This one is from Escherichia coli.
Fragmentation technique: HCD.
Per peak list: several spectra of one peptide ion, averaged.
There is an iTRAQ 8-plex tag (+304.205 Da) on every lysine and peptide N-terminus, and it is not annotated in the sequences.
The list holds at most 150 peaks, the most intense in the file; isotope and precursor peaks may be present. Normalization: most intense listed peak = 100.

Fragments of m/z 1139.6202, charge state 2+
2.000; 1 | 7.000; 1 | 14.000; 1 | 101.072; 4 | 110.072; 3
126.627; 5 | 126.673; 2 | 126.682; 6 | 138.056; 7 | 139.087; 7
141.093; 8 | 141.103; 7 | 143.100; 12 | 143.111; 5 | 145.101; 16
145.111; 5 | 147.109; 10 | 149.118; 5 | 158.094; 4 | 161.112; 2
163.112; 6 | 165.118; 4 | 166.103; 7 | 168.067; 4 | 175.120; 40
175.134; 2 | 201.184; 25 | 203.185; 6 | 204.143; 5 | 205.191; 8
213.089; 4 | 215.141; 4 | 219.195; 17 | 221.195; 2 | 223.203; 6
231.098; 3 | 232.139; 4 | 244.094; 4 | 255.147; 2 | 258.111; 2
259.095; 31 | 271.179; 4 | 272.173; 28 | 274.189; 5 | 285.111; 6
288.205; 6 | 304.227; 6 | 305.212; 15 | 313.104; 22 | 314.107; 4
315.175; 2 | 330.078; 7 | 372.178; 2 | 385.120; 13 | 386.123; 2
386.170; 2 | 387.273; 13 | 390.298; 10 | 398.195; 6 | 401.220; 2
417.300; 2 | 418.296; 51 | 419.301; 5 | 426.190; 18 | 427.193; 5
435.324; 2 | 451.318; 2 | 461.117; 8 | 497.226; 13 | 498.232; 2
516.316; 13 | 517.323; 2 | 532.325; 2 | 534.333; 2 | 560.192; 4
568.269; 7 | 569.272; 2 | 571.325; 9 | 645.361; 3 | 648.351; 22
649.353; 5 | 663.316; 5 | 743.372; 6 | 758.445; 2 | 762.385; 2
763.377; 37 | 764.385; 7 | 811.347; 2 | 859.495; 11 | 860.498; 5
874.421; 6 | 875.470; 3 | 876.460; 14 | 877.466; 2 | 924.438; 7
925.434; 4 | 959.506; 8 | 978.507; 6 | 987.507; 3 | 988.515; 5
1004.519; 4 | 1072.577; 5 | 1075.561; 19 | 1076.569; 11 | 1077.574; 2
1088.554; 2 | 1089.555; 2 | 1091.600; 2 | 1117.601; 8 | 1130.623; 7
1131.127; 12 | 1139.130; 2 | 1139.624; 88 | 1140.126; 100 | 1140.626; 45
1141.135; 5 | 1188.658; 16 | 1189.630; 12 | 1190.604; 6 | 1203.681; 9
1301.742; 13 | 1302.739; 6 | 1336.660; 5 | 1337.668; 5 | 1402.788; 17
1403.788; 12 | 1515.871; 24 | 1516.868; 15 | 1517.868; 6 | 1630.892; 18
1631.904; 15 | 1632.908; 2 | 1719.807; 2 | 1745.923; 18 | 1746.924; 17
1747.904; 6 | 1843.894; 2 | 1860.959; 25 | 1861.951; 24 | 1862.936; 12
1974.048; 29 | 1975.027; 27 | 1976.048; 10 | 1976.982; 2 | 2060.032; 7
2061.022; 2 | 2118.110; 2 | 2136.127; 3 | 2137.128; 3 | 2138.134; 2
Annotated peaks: 1140.126 precursor^2+ iso1, 1139.624 precursor^2+, 418.296 b1, 1140.626 precursor^2+ iso2, 175.120 y1, 763.377 b4, 259.095 int EE, 1860.959 y16, 1861.951 y16 iso1, 1515.871 y13, 648.351 b3, 1075.561 y9, 1630.892 y14, 1745.923 y15, 1746.924 y15 iso1, 1402.788 y12, 1188.658 y10, 305.212 whole tag, 1516.868 y13 iso1, 1631.904 y14 iso1, 876.460 b5, 387.273 y3, 1301.742 y11, 516.316 y4, 1862.936 y16 iso2, 1131.127 precursor-NH3^2+, 1403.788 y12 iso1, 1076.569 y9 iso1, 859.495 y7, 390.298 a1, 1203.681 b8, 959.506 b6-H2O, 1130.623 precursor-H2O^2+, 764.385 b4 iso1, 1302.739 y11 iso1, 1747.904 y15 iso2, 288.205 y2, 1517.868 y13 iso2, 419.301 b1 iso1, 649.353 b3 iso1, 1141.135 precursor^2+ iso3, 1072.577 b7-H2O, 860.498 y7 iso1, 213.089 int ET-H2O, 158.094 y1-NH3, 271.179 y2-NH3, 215.141 int LT, 231.098 int ET, 645.361 y5, 877.466 b5 iso1, 758.445 y6, 1632.908 y14 iso2, 517.323 y4 iso1, 1077.574 y9 iso2, 372.178 int LEE, 1843.894 y16-NH3
Leading candidate: IDDDLTLLSETLEEVLR
Confidence: confident
Competing matches: none in contention
Mods: only the fixed ones; Calculated monoisotopic mass: 2277.2258 Da; Share of listed intensity explained: 60%; Cleavages seen: 15 of 16; From protein: Protein ElaB (elaB, P0AEH5); Protein positions: 10-26; Taxon: Escherichia coli; Order taken from the database: S9-E10